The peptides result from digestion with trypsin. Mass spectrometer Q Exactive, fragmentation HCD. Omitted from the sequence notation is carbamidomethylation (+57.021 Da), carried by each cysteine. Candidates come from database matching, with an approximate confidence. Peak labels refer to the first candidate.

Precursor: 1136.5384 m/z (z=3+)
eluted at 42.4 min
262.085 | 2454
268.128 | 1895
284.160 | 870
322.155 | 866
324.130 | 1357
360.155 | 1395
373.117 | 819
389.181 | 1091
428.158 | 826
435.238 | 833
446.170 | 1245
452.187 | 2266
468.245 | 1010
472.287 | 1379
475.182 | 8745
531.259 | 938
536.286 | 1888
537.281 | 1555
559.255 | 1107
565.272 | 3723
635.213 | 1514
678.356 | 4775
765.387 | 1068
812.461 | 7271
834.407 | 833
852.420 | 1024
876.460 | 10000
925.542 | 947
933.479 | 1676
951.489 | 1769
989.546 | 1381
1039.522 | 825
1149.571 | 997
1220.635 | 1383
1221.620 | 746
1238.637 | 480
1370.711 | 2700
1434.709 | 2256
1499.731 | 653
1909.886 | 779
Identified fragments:
322.16  y2 +M(ox)R
435.24  y3 +L
536.29  y4 +T
876.46  y8
989.55  y9 +L
1149.57  y10 +C
1434.71  y13 +PST
324.13  b3 +AHD
452.19  b4 +Q
565.27  b5 +L
678.36  b6 +I
765.39  b7 +S
852.42  b8 +S
951.49  b9 +V
1238.64  b12 +SSI
472.29  y4-64
812.46  y8-64
925.54  y9-64
1370.71  y13-64
834.41  b8-18
933.48  b9-18
1220.64  b12-18
1221.62  b12-17
537.28  a5
262.09  int(TC)
360.16  int(PDF)
373.12  int(CPD)
446.17  int(PSTC)
475.18  int(PDFD)
559.26  int(PSTCL)
Peptide: AHDQLISSVSSITCPDFDPSTCLPGSVTLM(ox)R, probability 0.99
Modifications: oxidation on M30
Formula: C143H231N39O51S3
Theoretical neutral mass: 3406.5843 Da
Mass error: +2.7 ppm
Intensity explained: 87%
Measured neutral mass: 3406.593 Da